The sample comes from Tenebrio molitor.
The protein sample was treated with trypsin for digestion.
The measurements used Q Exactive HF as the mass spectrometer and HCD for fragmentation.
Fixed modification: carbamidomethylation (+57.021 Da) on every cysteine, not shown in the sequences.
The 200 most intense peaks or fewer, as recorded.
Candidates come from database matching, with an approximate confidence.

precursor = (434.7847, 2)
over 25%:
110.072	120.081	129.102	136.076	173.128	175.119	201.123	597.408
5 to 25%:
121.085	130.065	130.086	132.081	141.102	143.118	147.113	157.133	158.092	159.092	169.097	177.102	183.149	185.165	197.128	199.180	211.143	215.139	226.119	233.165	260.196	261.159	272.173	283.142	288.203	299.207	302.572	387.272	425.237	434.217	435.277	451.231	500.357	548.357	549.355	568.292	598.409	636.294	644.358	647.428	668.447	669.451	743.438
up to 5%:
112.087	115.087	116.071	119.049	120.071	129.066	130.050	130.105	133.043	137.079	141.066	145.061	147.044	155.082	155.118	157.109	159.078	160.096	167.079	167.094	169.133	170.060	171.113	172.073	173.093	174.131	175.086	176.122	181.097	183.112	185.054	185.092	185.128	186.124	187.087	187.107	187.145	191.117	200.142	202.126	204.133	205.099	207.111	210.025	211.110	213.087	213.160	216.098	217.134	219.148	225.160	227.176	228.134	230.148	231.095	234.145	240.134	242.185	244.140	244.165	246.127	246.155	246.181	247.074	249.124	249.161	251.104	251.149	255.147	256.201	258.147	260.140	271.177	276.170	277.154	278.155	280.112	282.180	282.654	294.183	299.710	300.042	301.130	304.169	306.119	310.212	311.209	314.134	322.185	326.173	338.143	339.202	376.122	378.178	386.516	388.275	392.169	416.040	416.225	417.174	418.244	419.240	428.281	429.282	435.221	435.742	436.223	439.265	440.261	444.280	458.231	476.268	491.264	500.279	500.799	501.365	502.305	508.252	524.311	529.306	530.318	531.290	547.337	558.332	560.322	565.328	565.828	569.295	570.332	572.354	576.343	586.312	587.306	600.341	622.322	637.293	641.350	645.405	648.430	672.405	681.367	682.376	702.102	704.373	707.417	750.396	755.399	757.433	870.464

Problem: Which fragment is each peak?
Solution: 175.119 -> y1+; 288.203 -> y2+; 387.272 -> y3+; 500.357 -> y4+; 597.408 -> y5+; 299.207 -> y5++; 668.447 -> y6+; 201.123 -> b2+; 157.109 -> y1-H2O+; 158.092 -> y1-NH3+; 271.177 -> y2-NH3+; 183.112 -> b2-H2O+; 173.128 -> a2+; 244.165 -> a3+; 282.180 -> internal LAP; 310.212 -> internal PLV; 112.087 -> imm R-NH3; 174.131 -> a2+ iso1; 176.122 -> y1+ iso1; 202.126 -> b2+ iso1; 299.710 -> y5++ iso1; 388.275 -> y3+ iso1; 501.365 -> y4+ iso1; 598.409 -> y5+ iso1; 669.451 -> y6+ iso1

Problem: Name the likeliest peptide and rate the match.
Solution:
1. SLAPLVLR	99%

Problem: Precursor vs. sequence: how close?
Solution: The computed m/z is 434.7844; the error is therefore +0.8 ppm.

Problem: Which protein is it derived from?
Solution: Uncharacterized protein (GEV33_010263, A0A8J6L9Z4), residues 66 to 73 (shared; other genes: 1).

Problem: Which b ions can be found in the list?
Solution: b2.